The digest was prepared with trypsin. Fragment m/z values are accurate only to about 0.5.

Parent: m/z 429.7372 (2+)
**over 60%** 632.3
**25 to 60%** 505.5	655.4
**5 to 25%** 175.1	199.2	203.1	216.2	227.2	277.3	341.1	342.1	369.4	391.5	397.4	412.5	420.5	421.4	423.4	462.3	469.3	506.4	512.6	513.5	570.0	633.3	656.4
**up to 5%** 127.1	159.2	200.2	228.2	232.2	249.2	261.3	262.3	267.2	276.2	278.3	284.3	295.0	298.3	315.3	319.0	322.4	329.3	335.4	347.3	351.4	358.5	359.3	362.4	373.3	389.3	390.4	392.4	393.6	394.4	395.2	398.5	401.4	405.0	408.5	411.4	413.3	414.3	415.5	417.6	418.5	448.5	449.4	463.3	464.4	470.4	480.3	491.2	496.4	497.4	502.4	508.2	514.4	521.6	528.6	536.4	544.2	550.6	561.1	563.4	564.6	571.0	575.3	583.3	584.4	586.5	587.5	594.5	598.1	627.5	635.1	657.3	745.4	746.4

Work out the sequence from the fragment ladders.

A precursor at m/z 429.7372 with charge 2+ means a neutral mass of 857.460 Da.

y series read C-terminus first; origin at water plus a proton (19.018):
y1 175.1: +156.1 = R
y2 232.2: +57.1 = G
y4 462.3: +230.1 = possibly D + D, or E + T, or M + V (order not shown)
y5 575.3: +113.0 = L/I
y6 632.3: +57.0 = G
y7 745.4: +113.1 = L/I
The last y ion falls 113.1 short of MH+, which corresponds to L/I

The b ladder begins at 1.007 (a proton) and is read from the N-terminus:
b2 227.2: +226.2 = possibly E + P, or L/I + L/I (order not shown)
b3 284.3: +57.1 = G
b4 397.4: +113.1 = L/I
b6 627.5: +230.1 = possibly D + D, or E + T, or M + V (order not shown)
Whole peptide (MH+, less water) minus the last b ion: 213.0 = possibly G + R, or N + V (order not shown)

Putting the steps together: LLGL(230.1 Da)GR. This is not a full sequence. L = Leu or Ile.

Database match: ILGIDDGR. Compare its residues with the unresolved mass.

DD accounts for the 230.1 gap (calc. 230.054).
Its calculated mass is 857.461 Da, and the precursor gives 857.460.

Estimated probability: 0.99
Peak labels:
m/z 175.1: y1
m/z 232.2: y2
m/z 462.3: y4
m/z 575.3: y5
m/z 632.3: y6
m/z 745.4: y7
m/z 227.2: b2
m/z 284.3: b3
m/z 397.4: b4
m/z 627.5: b6
m/z 199.2: a2
m/z 420.5: precursor-H2O^2
m/z 463.3: y4 isotope
m/z 633.3: y6 isotope
m/z 746.4: y7 isotope